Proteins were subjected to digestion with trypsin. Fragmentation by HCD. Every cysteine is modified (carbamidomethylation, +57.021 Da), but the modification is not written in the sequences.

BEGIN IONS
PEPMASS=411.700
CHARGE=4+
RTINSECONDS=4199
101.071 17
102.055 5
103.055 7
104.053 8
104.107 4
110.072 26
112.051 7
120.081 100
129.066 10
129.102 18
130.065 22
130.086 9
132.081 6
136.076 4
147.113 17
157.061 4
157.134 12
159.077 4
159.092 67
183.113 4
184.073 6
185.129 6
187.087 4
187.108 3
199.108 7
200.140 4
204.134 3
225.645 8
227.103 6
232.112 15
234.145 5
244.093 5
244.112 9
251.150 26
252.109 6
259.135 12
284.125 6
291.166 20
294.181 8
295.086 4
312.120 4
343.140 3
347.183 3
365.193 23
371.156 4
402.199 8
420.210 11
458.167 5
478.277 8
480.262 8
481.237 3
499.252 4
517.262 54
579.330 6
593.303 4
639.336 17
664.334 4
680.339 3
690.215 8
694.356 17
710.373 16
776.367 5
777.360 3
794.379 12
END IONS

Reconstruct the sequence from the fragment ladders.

The precursor at m/z 411.700, charge 4+, has a neutral mass of 1642.771 Da.

Reading the y ions from the C-terminus, with water plus a proton (19.018) as the start:
y1 147.113: +128.095 = K
y2 234.145: +87.032 = S
y3 291.166: +57.021 = G
y4 420.210: +129.044 = E
y5 517.262: +97.052 = P
y6 664.334: +147.072 = F
MH+ exceeds the last y ion by 979.44, corresponding to a gap, left open

Start at 1.007 (a proton) and follow the b series from the N-terminus:
b2 251.150: +250.143 = possibly H + L/I (order not shown)
b3 365.193: +114.043 = N
b4 478.277: +113.084 = L/I
b5 593.303: +115.026 = tentatively D
b6 680.339: +87.036 = S
b7 794.379: +114.040 = N

Given the precursor mass, the b ion at 794.379 and the y ion at 664.334 break bonds that are 186.07 apart: W

These steps get as far as [250.143]NL[115.026]SNWFPEGSK, leaving the gaps open. Any L could be I.

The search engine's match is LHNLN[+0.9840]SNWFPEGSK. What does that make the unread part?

250.143 = LH (calculated 250.143)
115.026 = N[+0.9840] (calculated 115.027)
Total: 1642.774 Da calculated, 1642.771 Da from the precursor.

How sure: probable, 90%
Other candidates: LHNLNSN[+0.9840]WFPEGSK, outside chance, 5%
Fragment assignments (best match): 147.113 = y1 +K, 234.145 = y2 +S, 291.166 = y3 +G, 420.210 = y4 +E, 517.262 = y5 +P, 259.135 = y5(2+), 664.334 = y6 +F, 251.150 = b2 +LH, 365.193 = b3 +N, 478.277 = b4 +L, 593.303 = b5 +N[+0.9840], 680.339 = b6 +S, 794.379 = b7 +N, 129.102 = y1-H2O, 130.086 = y1-NH3, 402.199 = y4-H2O, 499.252 = y5-H2O, 347.183 = b3-H2O, 776.367 = b7-H2O, 777.360 = b7-NH3, 199.108 = internal PE-CO, 227.103 = internal PE, 252.109 = internal HN, 284.125 = internal PEG, 371.156 = internal PEGS, 102.055 = E immonium, 110.072 = H immonium, 120.081 = F immonium, 159.092 = W immonium